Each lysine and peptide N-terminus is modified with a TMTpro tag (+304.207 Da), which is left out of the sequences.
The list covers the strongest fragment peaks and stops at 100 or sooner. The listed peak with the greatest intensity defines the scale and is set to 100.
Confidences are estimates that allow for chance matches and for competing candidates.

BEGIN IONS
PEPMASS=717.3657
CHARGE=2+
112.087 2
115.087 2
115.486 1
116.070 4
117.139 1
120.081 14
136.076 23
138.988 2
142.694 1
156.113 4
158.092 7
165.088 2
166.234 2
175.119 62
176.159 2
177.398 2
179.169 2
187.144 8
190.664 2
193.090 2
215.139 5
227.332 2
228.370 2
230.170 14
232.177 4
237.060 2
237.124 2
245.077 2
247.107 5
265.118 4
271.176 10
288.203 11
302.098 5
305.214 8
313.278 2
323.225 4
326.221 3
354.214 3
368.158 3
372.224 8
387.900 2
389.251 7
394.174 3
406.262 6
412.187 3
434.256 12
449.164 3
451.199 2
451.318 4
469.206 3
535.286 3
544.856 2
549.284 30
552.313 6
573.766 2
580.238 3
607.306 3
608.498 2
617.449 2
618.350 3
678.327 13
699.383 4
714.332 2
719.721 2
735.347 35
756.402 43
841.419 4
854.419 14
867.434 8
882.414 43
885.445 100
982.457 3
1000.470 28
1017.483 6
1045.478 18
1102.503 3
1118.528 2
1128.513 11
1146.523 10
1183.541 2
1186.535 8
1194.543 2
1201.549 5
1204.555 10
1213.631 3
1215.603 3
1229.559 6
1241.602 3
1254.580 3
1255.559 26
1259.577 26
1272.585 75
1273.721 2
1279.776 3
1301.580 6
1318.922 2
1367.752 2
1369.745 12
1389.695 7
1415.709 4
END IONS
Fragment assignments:
175.119	y1
288.203	y2
389.251	y3
552.313	y4
699.383	y5
756.402	y6
885.445	y7
1000.470	y8
434.256	b1
549.284	b2
678.327	b3
735.347	b4
882.414	b5
1045.478	b6
1146.523	b7
158.092	y1-NH3
271.176	y2-NH3
372.224	y3-NH3
535.286	y4-NH3
867.434	y7-H2O
982.457	y8-H2O
1128.513	b7-H2O
1241.602	b8-H2O
406.262	a1
854.419	a5
1017.483	a6
1118.528	a7
187.144	TI-CO internal
215.139	TI internal
237.124	YT-CO internal
245.077	DE internal
247.107	YT-H2O internal
265.118	YT internal
302.098	DEG internal
368.158	GFY internal
394.174	FYT-H2O internal
412.187	FYT internal
449.164	DEGF internal
469.206	GFYT internal
112.087	R-NH3 immonium
120.081	F immonium
136.076	Y immonium
305.214	whole tag
Potential peptides:
1. EDEGFYTIR | firm, 99%
Precursor error: +0.7 ppm
Bond coverage: 8 of 8
Protein: Myomesin-3 (Myom3, A2ABU4)
Taxon: Mus musculus

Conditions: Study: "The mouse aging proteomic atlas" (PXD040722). Taxonomy: Mus musculus. Conditions of this sample: strain: C57BL/6J; genotype: wild type; mixed in run: ages 6, 15, 24 and 30 months. Cleaved with trypsin. Acquisition instrument: Orbitrap Fusion Lumos.